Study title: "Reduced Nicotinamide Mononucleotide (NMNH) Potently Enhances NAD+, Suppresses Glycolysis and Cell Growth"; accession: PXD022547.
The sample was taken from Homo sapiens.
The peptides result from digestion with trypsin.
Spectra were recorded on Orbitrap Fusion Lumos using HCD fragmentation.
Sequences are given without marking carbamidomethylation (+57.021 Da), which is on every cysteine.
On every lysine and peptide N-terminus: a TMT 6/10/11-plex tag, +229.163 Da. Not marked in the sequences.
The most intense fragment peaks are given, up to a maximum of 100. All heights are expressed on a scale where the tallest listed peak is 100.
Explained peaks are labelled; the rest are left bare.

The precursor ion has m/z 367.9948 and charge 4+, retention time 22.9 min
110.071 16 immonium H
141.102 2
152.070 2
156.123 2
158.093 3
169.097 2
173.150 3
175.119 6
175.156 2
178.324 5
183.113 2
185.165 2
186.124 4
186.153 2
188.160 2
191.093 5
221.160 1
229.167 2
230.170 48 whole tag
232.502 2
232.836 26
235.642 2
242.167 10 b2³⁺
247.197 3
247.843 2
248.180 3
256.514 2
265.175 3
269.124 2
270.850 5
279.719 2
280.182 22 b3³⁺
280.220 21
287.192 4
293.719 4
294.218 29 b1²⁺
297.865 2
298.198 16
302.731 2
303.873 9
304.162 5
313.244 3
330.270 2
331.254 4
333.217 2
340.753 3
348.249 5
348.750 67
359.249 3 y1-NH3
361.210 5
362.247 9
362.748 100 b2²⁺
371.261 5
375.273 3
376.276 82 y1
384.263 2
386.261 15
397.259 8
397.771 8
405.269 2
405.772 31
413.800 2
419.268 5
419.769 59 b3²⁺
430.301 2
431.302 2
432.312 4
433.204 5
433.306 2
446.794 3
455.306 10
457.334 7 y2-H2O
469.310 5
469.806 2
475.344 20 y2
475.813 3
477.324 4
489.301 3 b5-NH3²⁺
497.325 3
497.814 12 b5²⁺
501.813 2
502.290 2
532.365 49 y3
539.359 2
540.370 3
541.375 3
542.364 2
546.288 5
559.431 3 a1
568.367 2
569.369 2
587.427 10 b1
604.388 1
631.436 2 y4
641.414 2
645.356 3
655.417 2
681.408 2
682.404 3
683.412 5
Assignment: KHNVGVK (prob. 98%)
Mods: only the fixed ones
Elemental formula: C58[13C]12H120N15[15N]3O15
Calculated monoisotopic mass: 1467.9494 Da
Precursor error: +0.5 ppm
Bond coverage: 6 of 6
Protein match: Isocitrate dehydrogenase [NADP] cytoplasmic (IDH1, O75874)
Residues: 66-72
Order not shown by the fragments: none